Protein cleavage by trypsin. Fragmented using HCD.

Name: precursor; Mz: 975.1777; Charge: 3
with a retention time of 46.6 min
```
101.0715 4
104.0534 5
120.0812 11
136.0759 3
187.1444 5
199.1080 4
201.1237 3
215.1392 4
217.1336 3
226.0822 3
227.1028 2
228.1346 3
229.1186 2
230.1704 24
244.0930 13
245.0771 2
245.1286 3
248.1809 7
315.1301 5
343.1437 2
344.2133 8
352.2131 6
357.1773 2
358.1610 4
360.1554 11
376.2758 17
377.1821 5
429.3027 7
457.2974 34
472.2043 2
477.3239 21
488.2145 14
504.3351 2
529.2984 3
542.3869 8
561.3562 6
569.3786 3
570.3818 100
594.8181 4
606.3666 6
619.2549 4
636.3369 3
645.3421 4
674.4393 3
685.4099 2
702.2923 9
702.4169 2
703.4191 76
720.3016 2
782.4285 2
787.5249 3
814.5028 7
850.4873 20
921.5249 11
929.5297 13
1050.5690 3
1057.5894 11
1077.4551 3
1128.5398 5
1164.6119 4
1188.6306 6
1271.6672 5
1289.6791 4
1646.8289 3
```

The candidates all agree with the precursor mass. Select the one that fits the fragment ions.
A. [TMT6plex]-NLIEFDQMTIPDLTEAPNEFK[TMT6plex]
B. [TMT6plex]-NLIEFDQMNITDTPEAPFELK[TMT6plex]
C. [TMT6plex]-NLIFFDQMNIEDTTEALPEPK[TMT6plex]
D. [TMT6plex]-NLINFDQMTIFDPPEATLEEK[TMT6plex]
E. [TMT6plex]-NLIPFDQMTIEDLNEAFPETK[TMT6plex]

Result: E, [TMT6plex]-NLIPFDQMTIEDLNEAFPETK[TMT6plex]. Compare the matched b and y ions: 6 for A, 4 for B, 4 for C, 4 for D and 18 for E.

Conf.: high
Labelled peaks: Q immonium (101.0715), M immonium (104.0534), F immonium (120.0812), TI-CO internal (187.1444), PE-CO internal (199.1080), DL-CO internal (201.1237), TI internal (215.1392), PF-CO internal (217.1336), PE internal (227.1028), LN internal (228.1346), DL internal (229.1186), tag ion (230.1704), DQ internal (244.0930), ED internal (245.0771), PF internal (245.1286), NEA internal (315.1301), b1 (344.2133), y4++ (352.2131), LNE internal (357.1773), IED internal (358.1610), PFD internal (360.1554), y1 (376.2758), a2 (429.3027), b2 (457.2974), EDLN internal (472.2043), y2 (477.3239), PFDQ internal (488.2145), a3 (542.3869), b3 (570.3818), y3 (606.3666), PFDQM internal (619.2549), y4-H2O (685.4099), y4 (703.4191), PFDQMT internal (720.3016), b5 (814.5028), y5 (850.4873), y6 (921.5249), b6 (929.5297), y7 (1050.5690), b7 (1057.5894), y8 (1164.6119), b8 (1188.6306), b9-H2O (1271.6672), b9 (1289.6791), b12 (1646.8289)